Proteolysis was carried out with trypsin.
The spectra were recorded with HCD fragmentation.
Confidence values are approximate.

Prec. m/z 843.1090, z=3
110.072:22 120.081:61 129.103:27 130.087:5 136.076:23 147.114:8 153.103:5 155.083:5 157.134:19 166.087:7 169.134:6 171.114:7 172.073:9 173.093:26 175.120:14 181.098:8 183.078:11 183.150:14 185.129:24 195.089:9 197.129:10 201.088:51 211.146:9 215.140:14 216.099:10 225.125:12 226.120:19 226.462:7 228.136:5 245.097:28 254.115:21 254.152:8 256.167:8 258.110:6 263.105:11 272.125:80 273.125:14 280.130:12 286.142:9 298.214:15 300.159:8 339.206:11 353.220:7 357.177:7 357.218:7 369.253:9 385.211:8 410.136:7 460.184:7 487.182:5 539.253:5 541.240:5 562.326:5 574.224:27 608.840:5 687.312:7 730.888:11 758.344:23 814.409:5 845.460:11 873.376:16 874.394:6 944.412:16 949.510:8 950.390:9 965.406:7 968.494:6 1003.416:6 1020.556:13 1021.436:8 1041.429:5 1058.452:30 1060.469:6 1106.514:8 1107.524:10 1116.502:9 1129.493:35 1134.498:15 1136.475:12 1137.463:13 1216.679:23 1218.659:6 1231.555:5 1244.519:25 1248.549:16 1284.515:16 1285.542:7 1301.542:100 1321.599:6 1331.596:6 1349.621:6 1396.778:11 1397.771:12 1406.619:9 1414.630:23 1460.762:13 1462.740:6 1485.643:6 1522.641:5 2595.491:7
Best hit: LALALGDENAVPM[+15.9949]PVAAAANEAFKK
Posterior probability: 0.90
Runners-up: none found
Monoisotopic mass: 2526.3152 Da | Precursor error: -4.0 ppm | Intensity explained: 18% | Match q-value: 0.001 | Neutral mass: 2526.305 Da | Order not shown by the fragments: L1-A2, L5-A10, P12-M13, P14-V15, A17-K24
Peak annotations:
  120.081 Imm-F
  129.103 y1-H2O
  130.087 y1-NH3
  147.114 y1
  157.134 a2
  185.129 b2
  298.214 b3
  369.253 b4
  608.840 y12^2
  730.888 y14^2
  949.510 y9
  968.494 b10
  1020.556 y10
  1216.679 y12
  1460.762 y14